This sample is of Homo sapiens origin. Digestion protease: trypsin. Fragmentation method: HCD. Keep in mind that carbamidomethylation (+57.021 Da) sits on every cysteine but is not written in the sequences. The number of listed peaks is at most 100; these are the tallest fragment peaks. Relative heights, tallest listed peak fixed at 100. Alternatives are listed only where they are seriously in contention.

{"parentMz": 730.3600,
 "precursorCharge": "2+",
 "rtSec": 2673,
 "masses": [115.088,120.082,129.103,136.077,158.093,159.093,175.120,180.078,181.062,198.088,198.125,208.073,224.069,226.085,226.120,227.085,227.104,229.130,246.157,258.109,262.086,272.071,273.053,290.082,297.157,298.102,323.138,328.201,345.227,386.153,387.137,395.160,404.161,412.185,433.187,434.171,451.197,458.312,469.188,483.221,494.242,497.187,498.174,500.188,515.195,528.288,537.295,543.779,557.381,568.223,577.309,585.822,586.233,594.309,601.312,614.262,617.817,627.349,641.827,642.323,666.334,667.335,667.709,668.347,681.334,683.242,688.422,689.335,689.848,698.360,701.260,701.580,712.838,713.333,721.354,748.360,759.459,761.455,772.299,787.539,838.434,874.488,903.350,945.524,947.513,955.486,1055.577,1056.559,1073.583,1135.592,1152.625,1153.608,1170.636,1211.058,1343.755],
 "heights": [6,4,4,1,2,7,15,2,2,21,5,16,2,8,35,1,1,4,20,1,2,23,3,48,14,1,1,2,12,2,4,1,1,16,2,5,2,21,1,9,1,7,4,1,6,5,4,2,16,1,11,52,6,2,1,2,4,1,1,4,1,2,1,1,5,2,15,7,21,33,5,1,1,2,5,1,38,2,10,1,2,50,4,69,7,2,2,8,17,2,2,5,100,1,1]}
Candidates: {"(carb)-N(deam)MPQADAMVLVAR": "firm, 99%"}
Modified residues: carbamylation on the N-terminus and deamidation on N1
Chemical formula: C60H102N18O20S2
Monoisotopic mass: 1458.6959 Da
Error: +6.5 ppm
Explained intensity: 76%
Protein: Nuclear receptor coactivator 5 (NCOA5, Q9HCD5)
Position in protein: 280-292
Species: Homo sapiens
Measured neutral mass: 1458.705 Da
Residues the ladder does not order: N1-M2
Fragment matches:
y1-NH3 158.093
y1 175.120
int. PQ-CO 198.125
int. PQ 226.120
y2-NH3 229.130
y2 246.157
int. ADA 258.109
a2 262.086
b2-H2O 272.071
b2-NH3 273.053
b2 290.082
int. PQA 297.157
y3-NH3 328.201
y3 345.227
b3 387.137
int. PQAD 412.185
y4 458.312
int. PQADA 483.221
b4-H2O 497.187
b4 515.195
y10-H2O(2+) 528.288
y10(2+) 537.295
y5 557.381
b5-H2O 568.223
y11-NH3(2+) 577.309
y11(2+) 585.822
b5 586.233
int. PQADAM 614.262
y6 688.422
b6 701.260
parent-H2O(2+) 721.354
y7 759.459
b7 772.299
y8 874.488
y9 945.524
y10-H2O 1055.577
y10-NH3 1056.559
y10 1073.583
y11-H2O 1152.625
y11-NH3 1153.608
y11 1170.636